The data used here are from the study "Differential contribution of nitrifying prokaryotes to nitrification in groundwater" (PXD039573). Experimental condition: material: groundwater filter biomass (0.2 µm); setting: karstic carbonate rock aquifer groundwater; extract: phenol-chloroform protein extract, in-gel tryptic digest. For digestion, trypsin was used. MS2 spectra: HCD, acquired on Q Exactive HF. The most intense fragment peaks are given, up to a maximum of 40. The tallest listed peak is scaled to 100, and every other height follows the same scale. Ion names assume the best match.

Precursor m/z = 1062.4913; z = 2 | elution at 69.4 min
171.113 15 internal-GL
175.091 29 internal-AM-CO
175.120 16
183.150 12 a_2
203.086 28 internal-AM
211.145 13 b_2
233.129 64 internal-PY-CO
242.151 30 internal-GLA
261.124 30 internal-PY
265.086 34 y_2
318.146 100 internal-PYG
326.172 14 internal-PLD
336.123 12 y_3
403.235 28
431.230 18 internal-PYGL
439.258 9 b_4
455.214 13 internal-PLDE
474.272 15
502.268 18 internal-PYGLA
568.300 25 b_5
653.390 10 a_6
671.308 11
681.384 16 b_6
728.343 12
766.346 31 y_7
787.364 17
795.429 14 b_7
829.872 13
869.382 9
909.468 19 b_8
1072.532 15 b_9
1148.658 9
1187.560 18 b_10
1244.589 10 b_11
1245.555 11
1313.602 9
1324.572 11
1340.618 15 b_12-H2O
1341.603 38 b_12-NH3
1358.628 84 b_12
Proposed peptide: LPLDELNNYDGNPYGLAMD, very high
Calculated mass: 2122.9517 Da
Cleavages seen: 12 of 18
Neutral mass: 2122.968 Da
Order taken from the database: L1-P2, L3-D4, P13-L16, M18-D19